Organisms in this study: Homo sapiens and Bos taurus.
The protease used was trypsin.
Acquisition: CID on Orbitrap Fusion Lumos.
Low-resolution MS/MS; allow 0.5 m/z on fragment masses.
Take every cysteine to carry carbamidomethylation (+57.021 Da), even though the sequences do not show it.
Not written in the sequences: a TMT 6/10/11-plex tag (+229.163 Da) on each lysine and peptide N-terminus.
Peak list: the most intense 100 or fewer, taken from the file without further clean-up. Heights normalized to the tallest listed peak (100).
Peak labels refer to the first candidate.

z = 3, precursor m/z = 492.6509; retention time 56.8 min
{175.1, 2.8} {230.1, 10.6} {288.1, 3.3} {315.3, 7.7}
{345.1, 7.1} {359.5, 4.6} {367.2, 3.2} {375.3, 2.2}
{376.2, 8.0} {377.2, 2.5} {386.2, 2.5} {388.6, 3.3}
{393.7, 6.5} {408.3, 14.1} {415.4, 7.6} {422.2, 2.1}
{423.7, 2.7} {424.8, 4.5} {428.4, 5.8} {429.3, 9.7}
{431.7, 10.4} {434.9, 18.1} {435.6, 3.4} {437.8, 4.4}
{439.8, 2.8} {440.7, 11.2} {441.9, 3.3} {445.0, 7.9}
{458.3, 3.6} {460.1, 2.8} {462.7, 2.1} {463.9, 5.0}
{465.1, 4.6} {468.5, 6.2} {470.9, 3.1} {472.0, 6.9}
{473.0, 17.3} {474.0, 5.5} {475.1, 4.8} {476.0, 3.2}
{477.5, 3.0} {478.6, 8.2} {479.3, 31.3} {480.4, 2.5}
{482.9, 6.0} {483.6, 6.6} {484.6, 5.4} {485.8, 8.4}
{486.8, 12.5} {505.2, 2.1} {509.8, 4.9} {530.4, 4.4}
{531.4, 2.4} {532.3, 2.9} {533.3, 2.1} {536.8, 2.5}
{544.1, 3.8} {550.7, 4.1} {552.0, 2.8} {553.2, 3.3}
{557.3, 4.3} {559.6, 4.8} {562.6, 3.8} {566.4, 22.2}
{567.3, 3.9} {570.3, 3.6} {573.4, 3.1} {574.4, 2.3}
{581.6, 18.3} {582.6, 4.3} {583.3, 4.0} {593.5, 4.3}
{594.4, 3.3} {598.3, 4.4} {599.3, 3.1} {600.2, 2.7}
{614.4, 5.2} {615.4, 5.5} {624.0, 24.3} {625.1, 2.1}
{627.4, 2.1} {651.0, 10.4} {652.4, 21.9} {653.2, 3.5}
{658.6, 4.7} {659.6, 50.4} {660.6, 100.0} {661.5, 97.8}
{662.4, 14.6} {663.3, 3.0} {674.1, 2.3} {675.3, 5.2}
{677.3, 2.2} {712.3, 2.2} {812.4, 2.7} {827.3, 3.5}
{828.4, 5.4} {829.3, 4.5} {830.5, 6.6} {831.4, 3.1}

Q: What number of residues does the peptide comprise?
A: Number of residues: 7.

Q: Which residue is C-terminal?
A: Lysine, K.

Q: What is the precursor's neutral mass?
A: It is 1474.931 Da, since (m/z − 1.00728) × 3 gives that value.

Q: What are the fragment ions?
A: 376.2 -> y1+; 532.3 -> y3+; 566.4 -> y6++; 345.1 -> b1+; 408.3 -> b3++; 473.0 -> b4++; 486.8 -> precursor-H2O+++; 377.2 -> y1+ isotope

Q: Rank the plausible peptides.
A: DIKEGVK
Posterior probability: 95%

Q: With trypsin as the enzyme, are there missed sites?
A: 1 (after K3).

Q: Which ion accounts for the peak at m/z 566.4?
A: m/z 566.4 is assigned as y6++, that is, the last 6 residues (IKEGVK), charge 2+.

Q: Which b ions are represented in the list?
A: b1, b3 and b4.